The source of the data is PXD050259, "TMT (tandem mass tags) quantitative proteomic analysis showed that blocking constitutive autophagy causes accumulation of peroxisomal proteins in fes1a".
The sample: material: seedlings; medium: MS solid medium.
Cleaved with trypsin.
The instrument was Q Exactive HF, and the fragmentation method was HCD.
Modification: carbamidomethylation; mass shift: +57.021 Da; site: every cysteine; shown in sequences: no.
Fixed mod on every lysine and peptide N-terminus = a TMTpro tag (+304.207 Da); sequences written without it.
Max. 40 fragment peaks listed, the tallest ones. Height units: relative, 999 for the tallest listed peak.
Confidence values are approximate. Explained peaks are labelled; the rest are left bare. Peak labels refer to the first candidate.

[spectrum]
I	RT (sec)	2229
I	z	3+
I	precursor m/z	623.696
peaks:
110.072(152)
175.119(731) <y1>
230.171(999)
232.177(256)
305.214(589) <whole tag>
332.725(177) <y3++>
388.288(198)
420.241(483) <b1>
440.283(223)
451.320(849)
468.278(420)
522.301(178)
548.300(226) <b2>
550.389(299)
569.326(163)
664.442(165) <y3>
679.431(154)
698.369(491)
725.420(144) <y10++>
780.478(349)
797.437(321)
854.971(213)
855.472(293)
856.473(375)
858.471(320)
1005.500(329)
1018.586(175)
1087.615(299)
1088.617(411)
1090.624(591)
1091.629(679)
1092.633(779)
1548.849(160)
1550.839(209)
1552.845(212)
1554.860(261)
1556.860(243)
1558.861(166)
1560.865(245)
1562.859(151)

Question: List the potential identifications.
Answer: N[Deamidated]QITITNDKGR, 98%